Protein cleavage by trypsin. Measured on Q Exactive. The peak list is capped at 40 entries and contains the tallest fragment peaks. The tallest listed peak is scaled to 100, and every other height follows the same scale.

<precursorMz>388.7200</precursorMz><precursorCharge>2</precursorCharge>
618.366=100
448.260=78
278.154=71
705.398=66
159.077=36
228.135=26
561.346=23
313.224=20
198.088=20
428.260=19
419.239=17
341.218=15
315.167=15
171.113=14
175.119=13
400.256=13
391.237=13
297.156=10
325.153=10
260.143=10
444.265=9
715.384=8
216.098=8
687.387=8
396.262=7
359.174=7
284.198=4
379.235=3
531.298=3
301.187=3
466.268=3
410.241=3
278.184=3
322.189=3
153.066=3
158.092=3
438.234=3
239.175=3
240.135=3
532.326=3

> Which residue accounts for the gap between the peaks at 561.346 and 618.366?
Observed difference: 57.020. Matching residue: glycine (G). Residue mass: 57.021.

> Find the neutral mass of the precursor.
Take the m/z, subtract 1.00728, multiply what remains by 2, and you get 775.425 Da.

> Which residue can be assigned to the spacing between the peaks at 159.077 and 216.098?
Observed difference: 57.021. Matching residue: glycine (G). Residue mass: 57.021.

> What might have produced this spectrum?
1) ASGLGLMK (0.99)

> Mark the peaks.
159.077: b2 | 171.113: int. GL | 198.088: b3-18 | 216.098: b3 | 228.135: int. GLG | 260.143: y2-18 | 278.154: y2 | 284.198: int. LGL | 315.167: int. SGLG | 341.218: int. GLGL | 391.237: y3 | 448.260: y4 | 561.346: y5 | 618.366: y6 | 687.387: y7-18 | 705.398: y7

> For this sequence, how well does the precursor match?
The m/z calculates to 388.7204, so the error is -1.0 ppm.

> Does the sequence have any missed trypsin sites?
Missed sites: 0.

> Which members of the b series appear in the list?
b2 and b3.

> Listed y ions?
y2, y3, y4, y5, y6 and y7.